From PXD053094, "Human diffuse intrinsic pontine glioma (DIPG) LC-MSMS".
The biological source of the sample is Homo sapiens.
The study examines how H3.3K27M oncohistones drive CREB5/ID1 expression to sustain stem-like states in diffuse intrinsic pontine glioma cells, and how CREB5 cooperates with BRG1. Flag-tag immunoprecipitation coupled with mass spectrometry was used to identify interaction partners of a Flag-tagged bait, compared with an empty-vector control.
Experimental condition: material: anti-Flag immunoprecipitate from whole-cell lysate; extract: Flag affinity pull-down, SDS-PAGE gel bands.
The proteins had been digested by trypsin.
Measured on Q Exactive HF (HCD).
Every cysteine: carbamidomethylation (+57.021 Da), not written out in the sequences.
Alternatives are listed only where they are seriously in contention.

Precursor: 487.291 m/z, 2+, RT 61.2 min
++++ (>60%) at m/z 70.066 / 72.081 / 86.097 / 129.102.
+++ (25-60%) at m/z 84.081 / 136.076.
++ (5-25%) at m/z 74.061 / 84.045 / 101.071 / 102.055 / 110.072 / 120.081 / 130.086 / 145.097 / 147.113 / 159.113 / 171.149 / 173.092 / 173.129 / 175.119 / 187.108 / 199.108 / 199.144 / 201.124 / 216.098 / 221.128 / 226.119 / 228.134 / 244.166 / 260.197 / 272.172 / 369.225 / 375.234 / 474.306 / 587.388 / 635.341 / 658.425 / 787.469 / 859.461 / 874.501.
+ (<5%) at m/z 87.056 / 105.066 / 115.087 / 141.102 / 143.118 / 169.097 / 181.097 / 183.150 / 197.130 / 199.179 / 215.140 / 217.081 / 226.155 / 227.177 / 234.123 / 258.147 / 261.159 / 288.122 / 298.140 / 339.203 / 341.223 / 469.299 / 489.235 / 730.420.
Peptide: VSEAIVSIR, probability 99%
Calculated mass: 972.5604 Da; Bonds covered: 7 of 8; Source protein: ATP-binding cassette sub-family C member 4 (ABCC4, O15439); Residues: 376-384; Organism: Homo sapiens; Observed mass: 972.567 Da; Order taken from the database: S7-I8
Annotation: 72.081 imm. V, 84.045 imm. E-H2O, 86.097 imm. L/I, 102.055 imm. E, 159.113 a2+, 169.097 b2-H2O+, 175.119 y1+, 187.108 b2+, 288.122 internal-SEA, 298.140 b3-H2O+, 375.234 y3+, 474.306 y4+, 587.388 y5+, 658.425 y6+, 787.469 y7+, 874.501 y8+